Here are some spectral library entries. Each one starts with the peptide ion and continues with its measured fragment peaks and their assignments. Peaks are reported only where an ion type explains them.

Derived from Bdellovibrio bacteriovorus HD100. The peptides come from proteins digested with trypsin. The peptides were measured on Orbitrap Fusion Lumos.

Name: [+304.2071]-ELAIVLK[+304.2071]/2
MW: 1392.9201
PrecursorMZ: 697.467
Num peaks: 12
305.215 44 tag ion
434.256 41 b1
451.320 100 y1
547.340 47 b2
564.404 51 y2
618.378 73 b3
663.474 39 y3
731.463 98 b4
776.555 24 y4
830.529 84 b5
847.595 24 y5
943.615 41 b6
Conf.: 0.95

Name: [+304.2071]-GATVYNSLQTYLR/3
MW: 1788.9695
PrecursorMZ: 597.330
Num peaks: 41
136.075 60 Y immonium
175.119 15 y1
202.082 3 int(NS)
271.176 6 y2-NH3
278.113 10 int(YN)
288.202 7 y2
305.214 2 tag ion
315.165 2 int(NSL)
329.183 2 int(SLQ)
331.684 4 y5-H2O^2+
347.135 7 int(YNS-H2O)
362.236 8 b1
365.143 2 int(YNS)
405.278 4 a2
433.273 21 b2
434.239 3 y3-NH3
451.265 11 y3
506.325 7 a3
516.310 32 b3-H2O
534.320 84 b3
552.312 34 y4
605.393 18 a4
615.378 19 b4-H2O
633.388 100 b4
662.361 10 y5-H2O
663.345 13 y5-NH3
680.371 59 y5
768.455 4 a5
793.455 23 y6
796.451 22 b5
862.474 4 y7-H2O
880.486 34 y7
910.493 6 b6
976.517 6 y8-H2O
977.504 11 y8-NH3
979.518 6 b7-H2O
994.529 34 y8
997.525 4 b7
1139.585 2 y9-H2O
1140.567 8 y9-NH3
1157.592 12 y9
Conf.: 0.99